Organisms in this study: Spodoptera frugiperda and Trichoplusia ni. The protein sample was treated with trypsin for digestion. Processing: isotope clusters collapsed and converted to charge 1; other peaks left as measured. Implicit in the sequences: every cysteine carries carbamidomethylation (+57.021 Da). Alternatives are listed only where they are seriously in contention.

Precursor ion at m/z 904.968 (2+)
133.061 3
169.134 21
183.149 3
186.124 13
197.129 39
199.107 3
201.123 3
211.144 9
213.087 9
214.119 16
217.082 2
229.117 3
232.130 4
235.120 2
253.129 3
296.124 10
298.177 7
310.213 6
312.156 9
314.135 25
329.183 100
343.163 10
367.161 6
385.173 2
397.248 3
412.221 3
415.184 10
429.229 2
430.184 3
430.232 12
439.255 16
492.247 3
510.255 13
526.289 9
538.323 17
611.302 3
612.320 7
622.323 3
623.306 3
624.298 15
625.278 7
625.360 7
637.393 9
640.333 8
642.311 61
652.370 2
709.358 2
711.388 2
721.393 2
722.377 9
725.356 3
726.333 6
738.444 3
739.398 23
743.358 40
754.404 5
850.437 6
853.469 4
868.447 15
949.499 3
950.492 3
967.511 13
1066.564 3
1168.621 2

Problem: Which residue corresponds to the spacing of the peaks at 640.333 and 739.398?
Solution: A gap of 99.065 fits valine (V), residue mass 99.068.

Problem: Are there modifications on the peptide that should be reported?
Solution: No reportable modification.

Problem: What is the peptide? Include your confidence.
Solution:
- NVESPLVEVVTPDTPVN - 99%

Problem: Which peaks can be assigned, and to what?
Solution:
y1	133.061
int. PV-CO	169.134
int. PL-CO	183.149
a2	186.124
int. PV	197.129
int. TP	199.107
int. VT	201.123
int. PL	211.144
int. PD	213.087
b2	214.119
int. ES	217.082
int. VE	229.117
y2	232.130
int. ESP-H2O	296.124
int. SPL	298.177
int. PLV	310.213
y3-NH3	312.156
int. ESP	314.135
y3	329.183
b3	343.163
int. SPLV	397.248
y4-H2O	412.221
int. TPDT	415.184
y4	430.232
int. PLVE	439.255
int. PDTPV	510.255
int. PLVEV	538.323
b6-H2O	622.323
b6-NH3	623.306
y6-H2O	624.298
y6-NH3	625.278
int. PLVEVV	637.393
b6	640.333
y6	642.311
b7-H2O	721.393
b7-NH3	722.377
y7-NH3	726.333
b7	739.398
y7	743.358
b8-H2O	850.437
b8	868.447
b9-H2O	949.499
b9-NH3	950.492
b9	967.511

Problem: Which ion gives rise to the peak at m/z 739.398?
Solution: The ion b7 accounts for m/z 739.398: the first 7 residues (NVESPLV), charge 1+.

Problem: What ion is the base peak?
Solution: You are looking at y3 at m/z 329.183, which corresponds to the last 3 residues (PVN), charge 1+.

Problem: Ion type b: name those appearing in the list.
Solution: b2, b3, b6, b7, b8 and b9.

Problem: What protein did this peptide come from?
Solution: Ferric-chelate reductase 1 homolog (LOC113495714, A0A7E5VQ45, Trichoplusia ni), residues 164 to 180.